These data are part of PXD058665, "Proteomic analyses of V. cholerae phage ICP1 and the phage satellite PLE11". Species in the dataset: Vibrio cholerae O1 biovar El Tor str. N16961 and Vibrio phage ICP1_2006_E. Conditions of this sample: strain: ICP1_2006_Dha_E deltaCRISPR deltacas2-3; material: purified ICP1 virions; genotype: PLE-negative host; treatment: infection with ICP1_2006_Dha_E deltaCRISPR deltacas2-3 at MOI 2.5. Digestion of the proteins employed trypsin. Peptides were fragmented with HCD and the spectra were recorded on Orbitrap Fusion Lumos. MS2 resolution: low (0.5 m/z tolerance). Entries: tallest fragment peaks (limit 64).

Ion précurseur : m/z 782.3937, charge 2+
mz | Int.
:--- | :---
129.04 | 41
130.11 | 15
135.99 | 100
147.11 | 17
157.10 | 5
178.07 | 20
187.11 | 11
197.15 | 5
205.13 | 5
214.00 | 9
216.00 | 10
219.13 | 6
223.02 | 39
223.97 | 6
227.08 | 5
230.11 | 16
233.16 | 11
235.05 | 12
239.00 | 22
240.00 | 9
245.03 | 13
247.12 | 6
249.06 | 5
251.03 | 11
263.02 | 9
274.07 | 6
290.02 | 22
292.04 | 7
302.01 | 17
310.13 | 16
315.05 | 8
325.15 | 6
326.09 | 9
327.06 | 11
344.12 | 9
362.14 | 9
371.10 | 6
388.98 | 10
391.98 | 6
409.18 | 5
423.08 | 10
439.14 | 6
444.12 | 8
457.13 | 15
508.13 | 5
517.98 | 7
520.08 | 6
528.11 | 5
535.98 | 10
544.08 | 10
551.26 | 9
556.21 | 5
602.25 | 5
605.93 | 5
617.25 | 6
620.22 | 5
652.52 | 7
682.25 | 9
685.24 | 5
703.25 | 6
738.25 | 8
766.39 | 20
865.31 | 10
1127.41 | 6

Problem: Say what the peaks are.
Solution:
m/z 147.11: y1
m/z 310.13: y2
m/z 423.08: y3
m/z 551.26: y4
m/z 766.39: y6
m/z 1127.41: y9
m/z 251.03: b2
m/z 129.04: y1-H2O
m/z 292.04: y2-H2O
m/z 233.16: b2-H2O
m/z 290.02: b3-H2O
m/z 223.02: a2
m/z 409.18: a4

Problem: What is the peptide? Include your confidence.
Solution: YSGEDFVNTKLYK (firm)